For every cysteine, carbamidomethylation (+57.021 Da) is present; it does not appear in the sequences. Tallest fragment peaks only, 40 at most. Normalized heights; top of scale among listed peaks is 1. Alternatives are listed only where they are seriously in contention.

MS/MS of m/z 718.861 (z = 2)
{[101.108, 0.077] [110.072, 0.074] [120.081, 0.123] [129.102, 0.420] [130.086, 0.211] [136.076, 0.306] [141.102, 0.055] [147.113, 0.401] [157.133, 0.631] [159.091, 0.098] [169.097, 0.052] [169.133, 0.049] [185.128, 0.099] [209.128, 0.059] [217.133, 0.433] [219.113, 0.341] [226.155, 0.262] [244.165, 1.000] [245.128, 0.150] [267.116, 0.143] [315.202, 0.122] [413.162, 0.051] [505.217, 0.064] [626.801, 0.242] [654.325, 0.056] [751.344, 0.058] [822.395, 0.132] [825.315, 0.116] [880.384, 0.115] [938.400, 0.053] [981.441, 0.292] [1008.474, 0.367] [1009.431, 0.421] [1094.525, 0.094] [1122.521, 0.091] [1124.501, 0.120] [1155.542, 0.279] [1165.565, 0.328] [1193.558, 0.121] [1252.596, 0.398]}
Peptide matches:
- TFYKQENPNAPK	fairly confident, 90%
Mods: none | Formula: C65H97N17O20 | Calculated monoisotopic mass: 1435.7096 Da | Intensity explained: 46% | Bond coverage: 4 of 11 | Organism: Mus musculus | Measured neutral mass: 1435.707 Da | Order taken from the database: T1-P8
Assignments: 101.108 immonium K, 120.081 immonium F, 129.102 y1-18, 130.086 y1-17, 136.076 immonium Y, 147.113 y1, 226.155 y2-18, 244.165 y2, 315.202 y3, 1008.474 b8, 1094.525 a9, 1122.521 b9, 1165.565 a10, 1193.558 b10

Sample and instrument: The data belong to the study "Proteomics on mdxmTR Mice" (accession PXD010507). In terms of species, the sample is from Mus musculus. Peptides were generated by digestion with trypsin. MS instrument: Q Exactive.